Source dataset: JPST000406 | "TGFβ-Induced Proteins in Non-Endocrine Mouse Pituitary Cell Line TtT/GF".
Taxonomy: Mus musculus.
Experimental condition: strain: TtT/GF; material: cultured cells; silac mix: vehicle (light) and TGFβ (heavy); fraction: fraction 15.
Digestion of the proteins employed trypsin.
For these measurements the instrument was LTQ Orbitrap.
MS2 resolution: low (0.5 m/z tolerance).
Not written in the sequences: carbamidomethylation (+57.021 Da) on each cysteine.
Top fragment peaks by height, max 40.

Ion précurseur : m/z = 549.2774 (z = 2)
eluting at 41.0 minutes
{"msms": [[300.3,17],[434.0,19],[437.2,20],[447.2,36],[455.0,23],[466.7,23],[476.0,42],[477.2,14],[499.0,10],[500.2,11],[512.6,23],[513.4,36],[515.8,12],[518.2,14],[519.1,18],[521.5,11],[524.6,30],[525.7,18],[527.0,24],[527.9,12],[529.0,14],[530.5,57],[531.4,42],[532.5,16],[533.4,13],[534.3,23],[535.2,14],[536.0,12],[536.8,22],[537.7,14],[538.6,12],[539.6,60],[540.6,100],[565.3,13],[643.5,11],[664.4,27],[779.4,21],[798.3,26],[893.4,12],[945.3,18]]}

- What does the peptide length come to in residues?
  It has 9 residues.

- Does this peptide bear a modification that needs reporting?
  Reportable modification: yes; a heavy SILAC label on K9.

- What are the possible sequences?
  FGNDVQHFK[Label:13C(6)]
Conf.: firm

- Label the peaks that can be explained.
  300.3 -> y2 | 434.0 -> b4 | 437.2 -> y3 | 447.2 -> y7++ | 476.0 -> y8++ | 540.6 -> precursor-H2O++ | 565.3 -> y4 | 664.4 -> y5 | 779.4 -> y6 | 798.3 -> b7 | 893.4 -> y7 | 945.3 -> b8

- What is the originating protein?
  Growth factor receptor-bound protein 2 (Grb2, Q60631), residues 101 to 109.

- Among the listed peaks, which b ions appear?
  b4, b7 and b8.

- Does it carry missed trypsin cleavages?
  The peptide contains none.